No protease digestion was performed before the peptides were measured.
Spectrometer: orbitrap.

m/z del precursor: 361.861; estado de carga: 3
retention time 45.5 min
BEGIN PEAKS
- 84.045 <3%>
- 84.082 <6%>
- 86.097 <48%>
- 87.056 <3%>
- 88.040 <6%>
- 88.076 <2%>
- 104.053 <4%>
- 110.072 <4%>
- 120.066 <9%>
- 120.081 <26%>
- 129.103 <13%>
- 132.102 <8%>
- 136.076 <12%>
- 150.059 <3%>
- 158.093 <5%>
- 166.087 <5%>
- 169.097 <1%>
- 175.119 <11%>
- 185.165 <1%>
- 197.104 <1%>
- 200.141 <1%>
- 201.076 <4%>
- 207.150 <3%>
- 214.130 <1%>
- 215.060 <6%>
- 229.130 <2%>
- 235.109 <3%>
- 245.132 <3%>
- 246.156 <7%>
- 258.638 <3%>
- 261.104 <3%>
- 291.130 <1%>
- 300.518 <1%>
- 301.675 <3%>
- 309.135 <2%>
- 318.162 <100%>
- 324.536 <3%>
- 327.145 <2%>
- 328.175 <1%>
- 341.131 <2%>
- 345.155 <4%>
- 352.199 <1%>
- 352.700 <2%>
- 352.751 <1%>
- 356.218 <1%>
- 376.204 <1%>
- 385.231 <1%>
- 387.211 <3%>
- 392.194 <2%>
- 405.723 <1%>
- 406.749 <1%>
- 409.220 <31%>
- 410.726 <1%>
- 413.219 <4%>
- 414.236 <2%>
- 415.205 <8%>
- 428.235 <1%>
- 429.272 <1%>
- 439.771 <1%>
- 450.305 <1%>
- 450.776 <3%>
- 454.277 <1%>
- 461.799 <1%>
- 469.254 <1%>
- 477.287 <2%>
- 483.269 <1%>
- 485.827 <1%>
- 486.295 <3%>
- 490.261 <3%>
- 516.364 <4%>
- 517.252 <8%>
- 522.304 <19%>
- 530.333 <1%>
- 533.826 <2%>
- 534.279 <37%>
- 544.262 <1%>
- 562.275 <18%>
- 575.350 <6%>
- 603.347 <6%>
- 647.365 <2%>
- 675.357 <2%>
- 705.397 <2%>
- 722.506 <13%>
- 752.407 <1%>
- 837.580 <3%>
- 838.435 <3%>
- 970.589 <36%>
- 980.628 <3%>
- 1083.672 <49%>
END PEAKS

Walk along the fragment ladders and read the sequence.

The neutral mass is 1082.561 Da for the 3+ precursor at m/z 361.861.

y ladder from the C-terminus, baseline water + proton = 19.018:
y1 175.119: +156.101 = R
y2 246.156: +71.037 = A
y3 409.220: +163.064 = Y
y4 522.304: +113.084 = L/I
From the end of the y ladder to the whole peptide (MH+): 561.26 = an unassigned stretch

Reading the b ions from the N-terminus, with a proton (1.007) as the start:
b2 214.130: +213.123 = a gap, perhaps G + R, or N + V
b3 328.175: +114.045 = N
b4 415.205: +87.030 = S
b5 562.275: +147.070 = F
b6 675.357: +113.082 = L/I
Whole peptide (MH+, less water) minus the last b ion: 390.20 = an unassigned stretch

Together the steps give [213.123]NSFLYAR, with each open stretch written as its mass. Mass does not tell L from I, so L stands for either.

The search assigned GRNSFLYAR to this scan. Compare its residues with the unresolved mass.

213.123 Da is GR, whose residues add up to 213.123.
Calculated mass 1082.562 Da; observed 1082.561 Da.

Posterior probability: 99%
Explained peaks:
86.10 Imm-L/I
87.06 Imm-N
120.08 Imm-F
136.08 Imm-Y
158.09 y1-NH3
175.12 y1
197.10 b2-NH3
214.13 b2
229.13 y2-NH3
246.16 y2
328.18 b3
387.21 a4
392.19 y3-NH3
409.22 y3
415.21 b4
522.30 y4
534.28 a5
544.26 b5-H2O
562.28 b5
647.37 a6
675.36 b6